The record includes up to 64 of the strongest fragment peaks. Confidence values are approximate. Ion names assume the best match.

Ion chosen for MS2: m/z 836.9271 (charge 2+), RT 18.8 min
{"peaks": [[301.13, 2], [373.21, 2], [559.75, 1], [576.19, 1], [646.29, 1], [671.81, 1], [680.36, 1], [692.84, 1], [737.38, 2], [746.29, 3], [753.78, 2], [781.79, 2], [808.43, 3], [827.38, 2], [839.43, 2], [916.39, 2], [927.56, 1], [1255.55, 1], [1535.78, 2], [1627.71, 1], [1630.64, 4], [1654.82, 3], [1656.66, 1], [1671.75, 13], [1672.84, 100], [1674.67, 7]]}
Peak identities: 927.56: y9, 1535.78: y14, 301.13: b2, 576.19: b4, 746.29: b6, 916.39: b8, 671.81: b12++, 1672.84: parent
Peptide call: HYC[Carbamidomethyl]DGLGIANQLLAK
ID confidence: high
Next best: -
Mods: carbamidomethylation on C3; Chemical formula: C73H117N21O22S; Cleavages seen: 6 of 14; From protein: Adenosylcobinamide kinase (Amuc_1678, B2UM52); Protein's organism: Akkermansia muciniphila; Observed mass: 1671.840 Da

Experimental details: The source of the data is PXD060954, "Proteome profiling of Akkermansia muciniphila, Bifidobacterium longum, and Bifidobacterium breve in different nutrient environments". The sample under study is from Akkermansia muciniphila ATCC BAA-835. Experimental condition: strain: ATCC BAA-835; treatment: monoculture; medium: BHI base medium; material: cell pellet; time: 24 h. Peptides were produced with trypsin as the protease. Instrument used: timsTOF Pro.